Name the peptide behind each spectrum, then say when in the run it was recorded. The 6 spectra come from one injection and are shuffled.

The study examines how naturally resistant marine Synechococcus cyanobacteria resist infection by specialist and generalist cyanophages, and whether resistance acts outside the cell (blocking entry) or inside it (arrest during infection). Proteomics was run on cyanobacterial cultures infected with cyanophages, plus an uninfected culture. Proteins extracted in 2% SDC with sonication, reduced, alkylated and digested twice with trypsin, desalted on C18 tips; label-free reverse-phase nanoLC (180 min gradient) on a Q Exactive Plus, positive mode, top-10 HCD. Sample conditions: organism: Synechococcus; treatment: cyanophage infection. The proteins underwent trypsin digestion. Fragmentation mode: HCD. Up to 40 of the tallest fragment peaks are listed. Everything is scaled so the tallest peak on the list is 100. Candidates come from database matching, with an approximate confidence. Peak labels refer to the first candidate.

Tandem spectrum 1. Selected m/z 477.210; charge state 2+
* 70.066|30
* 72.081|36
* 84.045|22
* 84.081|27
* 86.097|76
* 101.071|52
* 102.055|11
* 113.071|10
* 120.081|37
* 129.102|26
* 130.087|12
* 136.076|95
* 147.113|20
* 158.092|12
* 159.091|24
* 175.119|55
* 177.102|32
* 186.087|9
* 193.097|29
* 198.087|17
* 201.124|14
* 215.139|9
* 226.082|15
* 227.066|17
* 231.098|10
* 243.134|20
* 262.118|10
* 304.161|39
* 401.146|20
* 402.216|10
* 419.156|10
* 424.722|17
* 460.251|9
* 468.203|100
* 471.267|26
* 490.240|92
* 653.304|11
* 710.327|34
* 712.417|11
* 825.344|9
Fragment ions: 175.119 y1 +R | 304.161 y2 +E | 490.240 y3 +W | 653.304 y4 +Y | 710.327 y5 +G | 825.344 y6 +D | 158.092 y1-NH3 | 226.082 b2-H2O | 227.066 b2-NH3 | 101.071 a1 | 468.203 prec-H2O^2 | 84.045 imm(E-H2O) | 102.055 imm(E) | 136.076 imm(Y) | 159.091 imm(W)
Shortlist:
1) QDGYWER (99%)
Eluted at 77.1 min

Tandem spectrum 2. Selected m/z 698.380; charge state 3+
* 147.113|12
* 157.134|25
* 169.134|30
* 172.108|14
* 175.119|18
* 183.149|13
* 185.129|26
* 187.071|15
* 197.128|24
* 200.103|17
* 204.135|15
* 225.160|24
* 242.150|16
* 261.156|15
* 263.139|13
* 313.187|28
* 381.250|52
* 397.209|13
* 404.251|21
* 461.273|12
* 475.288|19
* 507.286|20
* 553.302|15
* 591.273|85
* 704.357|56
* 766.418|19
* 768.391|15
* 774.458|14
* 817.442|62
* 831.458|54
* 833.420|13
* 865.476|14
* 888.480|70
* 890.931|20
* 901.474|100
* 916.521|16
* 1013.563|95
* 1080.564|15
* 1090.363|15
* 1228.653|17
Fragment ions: 175.119 y1 +R | 591.273 y5 | 704.357 y6 +L | 817.442 y7 +I | 1013.563 y9 +PV | 507.286 y9^2 | 1228.653 y11 +SQ | 185.129 b2 +AL | 313.187 b3 +Q | 865.476 b9 | 1080.564 b11 +SQ | 157.134 a2 | 169.134 int. PV-CO | 187.071 int. AD | 197.128 int. PV | 242.150 int. LQ | 397.209 int. PIAD | 553.302 int. PIADGV
Shortlist:
1) ALQPIADGVSQPVILGETER (99%)
Eluted at 162.6 min

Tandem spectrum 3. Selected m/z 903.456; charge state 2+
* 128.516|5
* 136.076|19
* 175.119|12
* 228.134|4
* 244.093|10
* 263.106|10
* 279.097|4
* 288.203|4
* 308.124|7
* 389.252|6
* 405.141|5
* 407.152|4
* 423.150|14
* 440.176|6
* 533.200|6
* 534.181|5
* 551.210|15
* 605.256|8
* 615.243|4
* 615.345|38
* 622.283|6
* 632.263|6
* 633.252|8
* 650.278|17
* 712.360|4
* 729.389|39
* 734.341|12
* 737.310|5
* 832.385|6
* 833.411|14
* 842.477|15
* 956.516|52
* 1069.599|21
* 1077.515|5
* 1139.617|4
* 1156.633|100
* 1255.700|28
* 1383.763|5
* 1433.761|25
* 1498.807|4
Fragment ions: 175.119 y1 +R | 288.203 y2 +I | 389.252 y3 +T | 615.345 y5 +PE | 729.389 y6 +N | 842.477 y7 +I | 956.516 y8 +N | 1069.599 y9 +I | 1156.633 y10 +S | 1255.700 y11 +V | 1383.763 y12 +Q | 308.124 b3 +SGY | 423.150 b4 +D | 551.210 b5 +Q | 650.278 b6 +V | 737.310 b7 +S | 1077.515 b10 +INI | 712.360 y6-NH3 | 405.141 b4-H2O | 533.200 b5-H2O | 534.181 b5-NH3 | 632.263 b6-H2O | 633.252 b6-NH3 | 832.385 b8-H2O | 622.283 a6 | 228.134 int. QV | 244.093 int. DQ | 279.097 int. YD | 136.076 imm(Y)
Shortlist:
1) SGYDQVSININPETIR (99%)
Eluted at 157.4 min

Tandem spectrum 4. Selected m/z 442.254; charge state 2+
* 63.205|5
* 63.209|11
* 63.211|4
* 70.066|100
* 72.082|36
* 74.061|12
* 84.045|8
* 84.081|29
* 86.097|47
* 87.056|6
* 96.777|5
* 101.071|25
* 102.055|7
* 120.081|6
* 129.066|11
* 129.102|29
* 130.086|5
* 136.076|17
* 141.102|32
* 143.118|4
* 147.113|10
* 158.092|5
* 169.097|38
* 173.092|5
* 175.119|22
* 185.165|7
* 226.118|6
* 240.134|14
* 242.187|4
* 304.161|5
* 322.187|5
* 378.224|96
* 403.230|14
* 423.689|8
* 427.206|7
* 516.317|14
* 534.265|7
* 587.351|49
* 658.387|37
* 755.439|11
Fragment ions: 175.119 y1 +R | 304.161 y2 +E | 403.230 y3 +V | 516.317 y4 +L | 587.351 y5 +A | 658.387 y6 +A | 755.439 y7 +P | 378.224 y7^2 | 129.066 b2 +GA | 226.118 b3 +P | 158.092 y1-NH3 | 101.071 a2 | 141.102 int. AP-CO | 169.097 int. AP | 240.134 int. APA | 70.066 imm(P) | 72.082 imm(V) | 84.045 imm(E-H2O) | 86.097 imm(L/I) | 102.055 imm(E)
Shortlist:
1) GAPAALVER (99%)
Eluted at 74.1 min

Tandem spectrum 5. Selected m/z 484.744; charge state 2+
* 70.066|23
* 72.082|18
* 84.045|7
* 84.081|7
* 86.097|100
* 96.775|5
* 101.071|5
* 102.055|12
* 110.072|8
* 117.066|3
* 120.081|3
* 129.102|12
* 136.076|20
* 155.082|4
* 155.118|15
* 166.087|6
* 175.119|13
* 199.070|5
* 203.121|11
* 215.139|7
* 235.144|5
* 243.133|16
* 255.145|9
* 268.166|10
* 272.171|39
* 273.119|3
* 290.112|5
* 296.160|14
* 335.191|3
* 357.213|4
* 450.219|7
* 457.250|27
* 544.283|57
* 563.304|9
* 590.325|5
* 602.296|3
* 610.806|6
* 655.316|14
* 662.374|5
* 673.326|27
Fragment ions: 175.119 y1 +R | 272.171 y2 +P | 457.250 y4 +GQ | 544.283 y5 +S | 673.326 y6 +E | 296.160 b3 +[Gln->pyro-Glu]-QAL | 255.145 y2-NH3 | 655.316 y6-H2O | 84.045 a1 | 155.082 a2 | 268.166 a3 | 215.139 int. LE-CO | 243.133 int. LE | 273.119 int. SGQ | 70.066 imm(P) | 86.097 imm(L/I) | 101.071 imm(Q) | 102.055 imm(E)
Shortlist:
1) [Gln->pyro-Glu]-QALESGQPR (99%)
Eluted at 70.5 min

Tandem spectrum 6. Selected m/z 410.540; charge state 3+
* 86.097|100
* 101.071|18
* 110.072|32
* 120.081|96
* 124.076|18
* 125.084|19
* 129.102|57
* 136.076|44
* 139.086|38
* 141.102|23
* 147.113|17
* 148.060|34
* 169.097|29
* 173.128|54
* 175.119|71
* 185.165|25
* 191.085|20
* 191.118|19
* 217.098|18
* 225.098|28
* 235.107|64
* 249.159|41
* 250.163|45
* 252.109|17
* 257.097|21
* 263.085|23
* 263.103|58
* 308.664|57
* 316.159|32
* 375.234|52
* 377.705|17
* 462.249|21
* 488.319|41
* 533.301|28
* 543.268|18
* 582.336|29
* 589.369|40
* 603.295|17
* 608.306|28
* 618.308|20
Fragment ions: 175.119 y1 +R | 375.234 y3 +TV | 488.319 y4 +I | 589.369 y5 +T | 252.109 b3 +HGG | 257.097 b5^2 +M[Oxidation]N | 86.097 imm(L/I) | 101.071 imm(Q) | 110.072 imm(H)
Shortlist:
1) HGGM[Oxidation]NQTITVR (99%)
Eluted at 49.1 min